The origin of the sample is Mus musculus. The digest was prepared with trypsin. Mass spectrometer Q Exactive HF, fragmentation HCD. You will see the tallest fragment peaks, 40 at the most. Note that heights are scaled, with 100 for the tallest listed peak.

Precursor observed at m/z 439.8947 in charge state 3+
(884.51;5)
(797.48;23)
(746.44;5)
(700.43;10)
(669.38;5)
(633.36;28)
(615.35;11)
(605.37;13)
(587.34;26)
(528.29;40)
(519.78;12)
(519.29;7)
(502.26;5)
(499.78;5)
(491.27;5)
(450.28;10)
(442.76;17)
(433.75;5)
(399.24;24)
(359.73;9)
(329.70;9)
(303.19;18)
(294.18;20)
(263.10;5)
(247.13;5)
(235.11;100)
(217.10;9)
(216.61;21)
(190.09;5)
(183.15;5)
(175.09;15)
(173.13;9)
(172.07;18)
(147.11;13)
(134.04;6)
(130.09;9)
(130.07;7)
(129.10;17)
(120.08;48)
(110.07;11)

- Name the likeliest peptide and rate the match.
  DFGNSPLHRFK
Estimated probability: 99%

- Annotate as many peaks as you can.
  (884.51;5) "y7"
(797.48;23) "y6"
(746.44;5) "?"
(700.43;10) "y5"
(669.38;5) "?"
(633.36;28) "?"
(615.35;11) "?"
(605.37;13) "?"
(587.34;26) "y4"
(528.29;40) "y9(2+)"
(519.78;12) "y9-17(2+)"
(519.29;7) "y9-18(2+)"
(502.26;5) "?"
(499.78;5) "y8(2+)"
(491.27;5) "y8-17(2+)"
(450.28;10) "y3"
(442.76;17) "y7(2+)"
(433.75;5) "y7-18(2+)"
(399.24;24) "y6(2+)"
(359.73;9) "?"
(329.70;9) "?"
(303.19;18) "?"
(294.18;20) "y2"
(263.10;5) "b2"
(247.13;5) "?"
(235.11;100) "a2"
(217.10;9) "?"
(216.61;21) "?"
(190.09;5) "?"
(183.15;5) "?"
(175.09;15) "?"
(173.13;9) "?"
(172.07;18) "internal-GN"
(147.11;13) "y1"
(134.04;6) "?"
(130.09;9) "y1-17"
(130.07;7) "?"
(129.10;17) "y1-18"
(120.08;48) "immonium F"
(110.07;11) "immonium H"